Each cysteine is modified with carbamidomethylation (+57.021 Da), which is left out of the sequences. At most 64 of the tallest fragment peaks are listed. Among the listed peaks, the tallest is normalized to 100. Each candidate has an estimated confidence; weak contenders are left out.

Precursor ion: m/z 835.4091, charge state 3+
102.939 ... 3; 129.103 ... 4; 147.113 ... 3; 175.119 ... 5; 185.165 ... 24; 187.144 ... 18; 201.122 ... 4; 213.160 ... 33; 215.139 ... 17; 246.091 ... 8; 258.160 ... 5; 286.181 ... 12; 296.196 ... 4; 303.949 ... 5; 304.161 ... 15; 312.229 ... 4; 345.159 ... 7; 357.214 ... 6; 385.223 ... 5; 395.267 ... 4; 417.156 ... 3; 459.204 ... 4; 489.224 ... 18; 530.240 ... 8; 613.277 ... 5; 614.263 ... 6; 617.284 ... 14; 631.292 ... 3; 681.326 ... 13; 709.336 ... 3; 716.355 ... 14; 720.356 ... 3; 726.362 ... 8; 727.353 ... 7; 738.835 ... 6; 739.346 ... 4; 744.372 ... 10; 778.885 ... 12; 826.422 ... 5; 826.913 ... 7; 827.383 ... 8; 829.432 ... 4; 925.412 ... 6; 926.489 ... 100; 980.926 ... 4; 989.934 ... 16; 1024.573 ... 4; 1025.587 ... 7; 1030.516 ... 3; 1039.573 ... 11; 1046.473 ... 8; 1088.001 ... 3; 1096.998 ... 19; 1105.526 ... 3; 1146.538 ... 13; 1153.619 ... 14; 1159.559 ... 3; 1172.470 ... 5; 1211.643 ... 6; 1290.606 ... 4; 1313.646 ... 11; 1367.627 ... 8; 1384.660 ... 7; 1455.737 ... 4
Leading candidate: VLVTIEEDDTVMEESVESHSKK
Confidence in the match: high
Close rivals: none in contention
PTMs: none
Precursor mass error: +2.2 ppm
Share of listed intensity explained: 25%
Bond coverage: 9 of 21
Organism: Mus musculus
Annotated peaks:
129.103	y(1)-H2O
147.113	y(1)
185.165	a(2)
213.160	b(2)
312.229	b(3)
395.267	b(4)-H2O
925.412	y(16)(2+)
980.926	y(17)-H2O(2+)
989.934	y(17)(2+)
1030.516	y(9)
1046.473	y(18)(2+)
1088.001	y(19)-H2O(2+)
1096.998	y(19)(2+)
1146.538	y(20)(2+)
1159.559	y(10)
1290.606	y(11)
Apparently also in the isolation window: TIAACNLPIVQGPCR, charge 2, m/z 835.43; its peaks: y(1) 175.119, b(2) 215.139, b(4) 357.214, y(4) 489.224, y(5) 617.284, b(6) 631.292, y(6) 716.355, b(7) 744.372, y(7) 829.432, y(8) 926.489, y(9) 1039.573, y(10) 1153.619, y(11) 1313.646

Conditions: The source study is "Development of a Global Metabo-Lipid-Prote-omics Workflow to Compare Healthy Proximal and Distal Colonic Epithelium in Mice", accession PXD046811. Organism: Mus musculus. Recorded for this sample: genotype: wild type; health: healthy. Digestion was done with trypsin. Tandem mass spectra were obtained on Q Exactive HF-X by means of HCD fragmentation.